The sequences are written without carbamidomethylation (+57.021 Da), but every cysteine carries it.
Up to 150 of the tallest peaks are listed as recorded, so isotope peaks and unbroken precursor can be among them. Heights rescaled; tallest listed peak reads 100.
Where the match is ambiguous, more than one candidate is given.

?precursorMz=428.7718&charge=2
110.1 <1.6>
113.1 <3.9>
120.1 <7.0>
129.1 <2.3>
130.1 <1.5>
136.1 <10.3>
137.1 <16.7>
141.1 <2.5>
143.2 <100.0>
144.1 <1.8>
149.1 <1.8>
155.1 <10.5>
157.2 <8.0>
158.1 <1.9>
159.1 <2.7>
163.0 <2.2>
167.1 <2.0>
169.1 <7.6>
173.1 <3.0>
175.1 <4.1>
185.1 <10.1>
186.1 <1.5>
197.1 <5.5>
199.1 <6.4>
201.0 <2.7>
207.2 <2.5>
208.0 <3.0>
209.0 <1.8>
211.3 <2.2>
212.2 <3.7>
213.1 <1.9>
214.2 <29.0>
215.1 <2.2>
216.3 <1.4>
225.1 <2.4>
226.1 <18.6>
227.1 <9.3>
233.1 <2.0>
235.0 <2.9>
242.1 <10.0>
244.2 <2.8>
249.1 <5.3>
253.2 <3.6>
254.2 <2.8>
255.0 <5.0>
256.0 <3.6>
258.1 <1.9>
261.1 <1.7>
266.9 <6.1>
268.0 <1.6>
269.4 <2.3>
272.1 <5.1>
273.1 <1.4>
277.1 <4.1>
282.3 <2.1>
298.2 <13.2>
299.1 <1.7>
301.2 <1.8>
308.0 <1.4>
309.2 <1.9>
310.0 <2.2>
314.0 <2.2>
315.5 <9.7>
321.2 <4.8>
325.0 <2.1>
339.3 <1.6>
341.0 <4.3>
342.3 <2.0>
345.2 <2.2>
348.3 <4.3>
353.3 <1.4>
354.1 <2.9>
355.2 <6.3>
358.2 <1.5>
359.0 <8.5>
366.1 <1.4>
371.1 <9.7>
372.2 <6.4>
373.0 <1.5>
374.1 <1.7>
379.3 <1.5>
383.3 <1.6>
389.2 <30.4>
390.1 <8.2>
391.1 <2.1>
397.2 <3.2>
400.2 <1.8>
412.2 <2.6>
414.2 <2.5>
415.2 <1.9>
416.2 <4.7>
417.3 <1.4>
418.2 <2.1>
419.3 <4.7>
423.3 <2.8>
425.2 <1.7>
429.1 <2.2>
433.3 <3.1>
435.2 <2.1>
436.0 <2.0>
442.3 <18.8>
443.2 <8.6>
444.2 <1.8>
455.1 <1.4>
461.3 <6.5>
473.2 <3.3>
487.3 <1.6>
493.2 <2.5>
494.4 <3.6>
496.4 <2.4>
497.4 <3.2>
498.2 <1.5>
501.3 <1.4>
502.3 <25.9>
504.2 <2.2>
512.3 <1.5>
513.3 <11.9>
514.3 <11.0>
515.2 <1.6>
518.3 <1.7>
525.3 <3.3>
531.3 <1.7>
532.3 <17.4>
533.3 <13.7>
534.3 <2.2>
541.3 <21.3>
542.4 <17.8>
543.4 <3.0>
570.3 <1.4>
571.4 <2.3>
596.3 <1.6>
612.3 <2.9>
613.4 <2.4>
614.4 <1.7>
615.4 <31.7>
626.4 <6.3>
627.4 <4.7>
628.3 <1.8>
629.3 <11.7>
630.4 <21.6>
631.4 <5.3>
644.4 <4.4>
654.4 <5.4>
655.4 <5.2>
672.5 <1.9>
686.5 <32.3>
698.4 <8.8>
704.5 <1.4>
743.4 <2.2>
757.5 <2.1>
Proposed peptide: LIQFISK(+8) (fair, 75%)
Ion assignments: 615.4 -> b5+, 502.3 -> y4+ or b4+, 630.4 -> y5+, 137.1 -> y1-H2O+, 155.1 -> y1+, 242.1 -> y2+, 120.1 -> F immonium, 199.1 -> a2+, 631.4 -> y5+ iso1, 612.3 -> y5-H2O+, 225.1 -> y2-NH3+, 743.4 -> y6+

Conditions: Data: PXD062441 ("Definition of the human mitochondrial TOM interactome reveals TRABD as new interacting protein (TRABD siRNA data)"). Organism(s): Homo sapiens. Peptides were produced with trypsin as the protease. Instrument used: Orbitrap Ascend. Fragmentation used: HCD. The fragment scans are low resolution (about ±0.5 m/z).